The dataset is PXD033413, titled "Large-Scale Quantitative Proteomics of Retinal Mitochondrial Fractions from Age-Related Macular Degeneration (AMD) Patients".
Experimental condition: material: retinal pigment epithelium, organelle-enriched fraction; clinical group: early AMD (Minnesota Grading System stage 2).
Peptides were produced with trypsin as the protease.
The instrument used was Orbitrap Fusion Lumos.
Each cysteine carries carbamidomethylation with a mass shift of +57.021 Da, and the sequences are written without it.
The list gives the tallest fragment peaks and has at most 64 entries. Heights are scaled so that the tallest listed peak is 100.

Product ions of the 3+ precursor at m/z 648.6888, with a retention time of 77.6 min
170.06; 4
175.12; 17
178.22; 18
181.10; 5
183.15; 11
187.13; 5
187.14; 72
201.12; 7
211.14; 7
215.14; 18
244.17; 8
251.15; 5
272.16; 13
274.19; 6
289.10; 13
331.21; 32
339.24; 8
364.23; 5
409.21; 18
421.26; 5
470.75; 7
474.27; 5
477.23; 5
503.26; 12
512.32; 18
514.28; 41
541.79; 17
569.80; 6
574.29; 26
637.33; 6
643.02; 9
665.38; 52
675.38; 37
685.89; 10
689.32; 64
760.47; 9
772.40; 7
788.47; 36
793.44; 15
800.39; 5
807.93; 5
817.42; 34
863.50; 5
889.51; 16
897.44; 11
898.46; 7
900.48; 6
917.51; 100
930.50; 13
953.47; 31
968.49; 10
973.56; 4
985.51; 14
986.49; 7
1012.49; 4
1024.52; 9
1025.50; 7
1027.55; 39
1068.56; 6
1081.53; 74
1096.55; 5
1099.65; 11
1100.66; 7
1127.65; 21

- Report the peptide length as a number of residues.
  17 residues in total.

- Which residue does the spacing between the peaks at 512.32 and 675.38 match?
  Gap of 163.06 observed, consistent with residue mass 163.06 for tyrosine (Y).

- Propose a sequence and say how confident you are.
  RLEIYLEPLKDAGDGVR (99%)

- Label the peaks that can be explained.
  b7 917.51, y7 689.32, y10²⁺ 514.28, y10 1027.55, b5 675.38, b6 788.47, y8 817.42, y3 331.21, y6 574.29, b9 1127.65, y8²⁺ 409.21, b4 512.32, y1 175.12, a7 889.51, y9 930.50, y5 503.26, a9 1099.65, internal-PL-CO 183.15, b11²⁺ 685.89, a6 760.47, parent-NH3³⁺ 643.02, internal-PLK 339.24, internal-PL 211.14, b7-NH3 900.48, y2 274.19, y11-H2O²⁺ 569.80, y8-NH3 800.39
Looks chimeric with: TLGACQPFFVR, 2+, precursor 648.33. Ions: b2 215.14, b3 272.16, y3 421.26, y5 665.38, y6 793.44, y7 953.47, y9 1081.53